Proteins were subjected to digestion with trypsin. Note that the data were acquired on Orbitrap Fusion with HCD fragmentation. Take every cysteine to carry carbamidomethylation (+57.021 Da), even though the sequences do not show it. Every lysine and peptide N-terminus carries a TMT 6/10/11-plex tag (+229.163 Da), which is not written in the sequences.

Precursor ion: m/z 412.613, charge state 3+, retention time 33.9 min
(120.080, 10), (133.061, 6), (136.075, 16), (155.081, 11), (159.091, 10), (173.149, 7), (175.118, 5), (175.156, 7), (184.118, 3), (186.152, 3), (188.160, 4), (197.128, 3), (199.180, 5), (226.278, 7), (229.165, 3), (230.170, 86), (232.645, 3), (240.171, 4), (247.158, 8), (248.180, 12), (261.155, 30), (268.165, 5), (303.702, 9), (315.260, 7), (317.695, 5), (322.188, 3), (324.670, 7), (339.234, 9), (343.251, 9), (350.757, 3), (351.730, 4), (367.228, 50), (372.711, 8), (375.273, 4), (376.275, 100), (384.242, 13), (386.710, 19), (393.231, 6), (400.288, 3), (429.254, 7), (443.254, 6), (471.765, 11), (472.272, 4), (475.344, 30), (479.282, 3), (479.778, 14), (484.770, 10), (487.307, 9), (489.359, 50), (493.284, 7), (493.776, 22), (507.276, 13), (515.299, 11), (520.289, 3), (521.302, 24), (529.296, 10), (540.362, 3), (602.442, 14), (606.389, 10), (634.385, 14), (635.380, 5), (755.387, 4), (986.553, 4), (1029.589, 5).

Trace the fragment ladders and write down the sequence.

The neutral mass is 1234.817 Da for the 3+ precursor at m/z 412.613.

y ions, from the C-terminus, starting at water plus a proton (19.018):
y1 376.275: +357.257 = K(+229.16)
y2 489.359: +113.084 = L/I
y3 602.442: +113.083 = L/I
End of the y ladder to MH+: 633.38 = an unresolved gap

The b-ion series, read from the N-terminus, with a start of 1.007 (one proton):
b1 367.228: +366.221 = H with the terminal +229.16
b3 521.302: +154.074 = a gap that fits G + P (order open)
b4 634.385: +113.083 = L/I
(MH+ - H2O) less the final b ion: 583.43 = an unresolved gap

Partial sequence: H[154.074 Da]LLLK. Read L as L or I.

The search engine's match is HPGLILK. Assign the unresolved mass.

PG weighs 154.074, for the gap of 154.074.
Whole peptide: calculated 1234.817 Da, measured 1234.817.

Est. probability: 99%
Assignments: [(376.275, "y1"), (230.170, "cleaved tag"), (367.228, "b1"), (489.359, "y2"), (261.155, "b3(2+)"), (521.302, "b3"), (602.442, "y3"), (634.385, "b4"), (606.389, "a4"), (339.234, "a1"), (317.695, "b4(2+)"), (268.165, "internal-PGL"), (184.118, "b1(2+)"), (232.645, "b2(2+)")]